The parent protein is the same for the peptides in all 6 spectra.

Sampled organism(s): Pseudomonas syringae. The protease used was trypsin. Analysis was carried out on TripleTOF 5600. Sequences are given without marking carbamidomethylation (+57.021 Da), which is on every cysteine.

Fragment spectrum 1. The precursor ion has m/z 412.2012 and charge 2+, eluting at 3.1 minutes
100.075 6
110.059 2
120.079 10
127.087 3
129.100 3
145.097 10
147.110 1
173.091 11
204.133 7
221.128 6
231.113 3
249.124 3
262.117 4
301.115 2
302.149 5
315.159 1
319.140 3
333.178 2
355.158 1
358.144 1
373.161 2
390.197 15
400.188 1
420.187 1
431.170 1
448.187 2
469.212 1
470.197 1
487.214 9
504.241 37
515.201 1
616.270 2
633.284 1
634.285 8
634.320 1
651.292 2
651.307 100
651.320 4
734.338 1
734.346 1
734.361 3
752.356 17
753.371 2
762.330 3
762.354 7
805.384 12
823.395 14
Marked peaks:
y2 +GK	204.133
y3 +E	333.178
y4 +G	390.197
y5 +N	504.241
y6 +F	651.307
y7 +T	752.356
b2 +AT	173.091
y5-NH3	487.214
y6-NH3	634.285
y7-H2O	734.346
b3-H2O	302.149
a2	145.097
prec	823.395
internal-TF-CO	221.128
internal-TF-H2O	231.113
internal-TF	249.124
internal-FN	262.117
internal-NGE	301.115
internal-FNG	319.140
internal-TFNG	420.187
imm(F)	120.079
Best candidate: ATFNGEGK, almost certain

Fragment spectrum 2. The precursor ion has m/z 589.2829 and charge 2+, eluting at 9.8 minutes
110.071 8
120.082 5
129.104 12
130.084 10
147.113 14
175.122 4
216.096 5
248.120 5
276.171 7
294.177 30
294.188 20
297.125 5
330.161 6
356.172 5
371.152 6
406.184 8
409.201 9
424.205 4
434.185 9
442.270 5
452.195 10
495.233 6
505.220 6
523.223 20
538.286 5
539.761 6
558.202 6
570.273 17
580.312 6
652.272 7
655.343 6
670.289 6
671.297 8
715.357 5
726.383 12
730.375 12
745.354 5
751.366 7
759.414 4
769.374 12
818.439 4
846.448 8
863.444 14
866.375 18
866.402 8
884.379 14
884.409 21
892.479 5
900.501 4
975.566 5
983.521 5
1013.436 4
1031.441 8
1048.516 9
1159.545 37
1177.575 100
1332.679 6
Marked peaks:
y1 +K	147.113
y2 +F	294.177
y3 +D	409.201
y5 +FV	655.343
y6 +A	726.383
y7 +H	863.444
y9 +GQ	1048.516
b4	452.195
b5 +A	523.223
b6 +F	670.289
b7 +V	769.374
b8 +D	884.379
b9 +F	1031.441
y1-NH3	130.084
y2-H2O	276.171
b3-H2O	297.125
b4-H2O	434.185
b5-H2O	505.220
b6-H2O	652.272
b7-H2O	751.366
b8-H2O	866.375
b9-H2O	1013.436
internal-HAF	356.172
imm(H)	110.071
imm(F)	120.082
Best candidate: EGQHAFVDFK, almost certain

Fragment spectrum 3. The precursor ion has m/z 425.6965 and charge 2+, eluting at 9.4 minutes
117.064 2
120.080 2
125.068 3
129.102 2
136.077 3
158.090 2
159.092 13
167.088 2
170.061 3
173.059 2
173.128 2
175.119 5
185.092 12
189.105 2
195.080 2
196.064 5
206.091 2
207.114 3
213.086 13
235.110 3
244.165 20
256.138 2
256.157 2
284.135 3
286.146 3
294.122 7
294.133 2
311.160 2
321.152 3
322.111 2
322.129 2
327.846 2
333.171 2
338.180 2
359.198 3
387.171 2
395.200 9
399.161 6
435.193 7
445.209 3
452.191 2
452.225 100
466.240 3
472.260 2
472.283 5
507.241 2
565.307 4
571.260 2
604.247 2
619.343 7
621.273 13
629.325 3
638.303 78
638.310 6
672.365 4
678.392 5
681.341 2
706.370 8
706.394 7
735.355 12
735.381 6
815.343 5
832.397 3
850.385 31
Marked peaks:
y1 +R	175.119
y2 +Y	338.180
y3 +G	395.200
y4 +G	452.225
y5 +W	638.303
y6 +P	735.355
b2 +DP	213.086
b3 +W	399.161
y1-NH3	158.090
y2-NH3	321.152
y4-NH3	435.193
y5-NH3	621.273
b2-H2O	195.080
a2	185.092
prec	850.385
imm(Y)	136.077
imm(W)	159.092
Best candidate: DPWGGYR, almost certain

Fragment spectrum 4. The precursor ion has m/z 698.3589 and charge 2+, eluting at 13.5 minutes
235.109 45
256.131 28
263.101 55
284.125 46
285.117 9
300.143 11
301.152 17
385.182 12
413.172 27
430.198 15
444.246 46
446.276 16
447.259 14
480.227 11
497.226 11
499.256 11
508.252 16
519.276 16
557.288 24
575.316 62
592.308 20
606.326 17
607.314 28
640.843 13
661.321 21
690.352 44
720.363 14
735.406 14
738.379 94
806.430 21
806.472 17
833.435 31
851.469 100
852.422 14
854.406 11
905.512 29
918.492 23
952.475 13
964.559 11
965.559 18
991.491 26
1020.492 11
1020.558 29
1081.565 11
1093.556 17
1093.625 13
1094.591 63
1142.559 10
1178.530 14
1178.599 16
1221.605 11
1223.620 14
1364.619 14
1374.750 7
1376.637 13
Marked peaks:
y4	444.246
y5 +Y	607.314
y6 +K	735.406
y7 +A	806.430
y8 +V	905.512
y11(2+) +FLD	640.843
b2 +DF	263.101
b6	661.321
b8 +KY	952.475
a2	235.109
Best candidate: DFLDVAKYPEAK, almost certain

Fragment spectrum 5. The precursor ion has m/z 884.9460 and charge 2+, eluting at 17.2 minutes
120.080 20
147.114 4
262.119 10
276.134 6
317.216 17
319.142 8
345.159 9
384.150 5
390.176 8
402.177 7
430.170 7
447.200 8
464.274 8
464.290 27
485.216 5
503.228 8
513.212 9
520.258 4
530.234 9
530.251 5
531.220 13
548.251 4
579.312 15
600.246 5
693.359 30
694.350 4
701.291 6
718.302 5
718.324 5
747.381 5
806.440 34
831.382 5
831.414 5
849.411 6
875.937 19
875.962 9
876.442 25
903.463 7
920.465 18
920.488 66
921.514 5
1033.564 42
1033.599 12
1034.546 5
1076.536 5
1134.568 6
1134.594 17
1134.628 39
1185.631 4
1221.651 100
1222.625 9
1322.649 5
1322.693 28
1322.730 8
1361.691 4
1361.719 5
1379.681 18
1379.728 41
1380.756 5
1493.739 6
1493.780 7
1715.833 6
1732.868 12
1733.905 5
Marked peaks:
y1 +K	147.114
y3 +GI	317.216
y4 +F	464.290
y5 +D	579.312
y6 +N	693.359
y7 +L	806.440
y8 +N	920.488
y9 +L	1033.564
y10 +T	1134.628
y11 +S	1221.651
y12 +T	1322.693
y13 +G	1379.728
y14 +N	1493.739
y14(2+)	747.381
b3 +AGF	276.134
b4 +N	390.176
b5 +G	447.200
b6 +T	548.251
b9 +STL	849.411
b11 +NL	1076.536
y8-NH3	903.463
y13-H2O	1361.719
b5-NH3	430.170
b6-H2O	530.234
b6-NH3	531.220
b8-H2O	718.324
b9-H2O	831.414
prec-H2O(2+)	875.937
prec-NH3(2+)	876.442
internal-FN	262.119
internal-GFN	319.142
imm(F)	120.080
Best candidate: AGFNGTSTLNLNDFGIK, almost certain

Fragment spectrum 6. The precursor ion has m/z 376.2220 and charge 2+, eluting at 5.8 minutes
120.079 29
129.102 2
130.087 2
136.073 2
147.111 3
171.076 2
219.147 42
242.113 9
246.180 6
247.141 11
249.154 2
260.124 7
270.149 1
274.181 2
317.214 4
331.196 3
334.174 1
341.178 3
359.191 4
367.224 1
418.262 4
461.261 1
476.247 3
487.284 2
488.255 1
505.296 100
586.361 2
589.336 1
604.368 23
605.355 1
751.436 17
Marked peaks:
y1 +K	147.111
y2 +V	246.180
y3 +A	317.214
y4 +T	418.262
y5 +S	505.296
y6 +V	604.368
b2 +FV	247.141
b3 +S	334.174
y1-H2O	129.102
y1-NH3	130.087
y5-H2O	487.284
y6-H2O	586.361
b5-H2O	488.255
a2	219.147
internal-STA-H2O	242.113
internal-STA	260.124
internal-VSTA	359.191
imm(F)	120.079
Best candidate: FVSTAVK, almost certain

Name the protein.
UPF0312 protein Psyr_0457 (Psyr_0457, Q4ZZ95).

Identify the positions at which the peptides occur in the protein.
EGQHAFVDFK (31-40), DFLDVAKYPEAK (96-107), FVSTAVK (108-114), ATFNGEGK (140-147), DPWGGYR (148-154), AGFNGTSTLNLNDFGIK (155-171).

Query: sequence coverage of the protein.
61 of 192 residues covered (32%).